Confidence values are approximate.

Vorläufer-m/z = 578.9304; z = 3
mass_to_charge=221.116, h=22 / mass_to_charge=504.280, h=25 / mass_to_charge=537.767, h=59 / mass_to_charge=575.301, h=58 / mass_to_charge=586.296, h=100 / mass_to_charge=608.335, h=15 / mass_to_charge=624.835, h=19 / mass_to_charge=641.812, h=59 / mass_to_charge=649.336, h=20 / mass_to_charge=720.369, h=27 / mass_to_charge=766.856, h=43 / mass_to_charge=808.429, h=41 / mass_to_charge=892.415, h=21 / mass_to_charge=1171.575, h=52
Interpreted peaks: 608.335 is y5 | 808.429 is y7 +AE | 537.767 is y9^2 +HE | 1171.575 is y10 +P | 586.296 is y10^2 | 766.856 is y13^2 +TME | 720.369 is y6-17 | 641.812 is y11-18^2
Assignment: SDTMEPHEAETFVNK - strong, 90%
Mods: none
Calculated mass: 1733.7567 Da
Precursor error: +7.3 ppm
Bonds covered: 5 of 14
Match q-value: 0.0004
Precursor neutral mass: 1733.769 Da
Order not shown by the fragments: S1-D2, T3-E5, H7-E8, A9-E10, T11-K15

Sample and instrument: Species: Arabidopsis thaliana. Sample conditions: strain: Col-0; time: 2.5 weeks growth; medium: soil, 16 hour photoperiod. For digestion, trypsin was used. Acquisition was done on Q Exactive.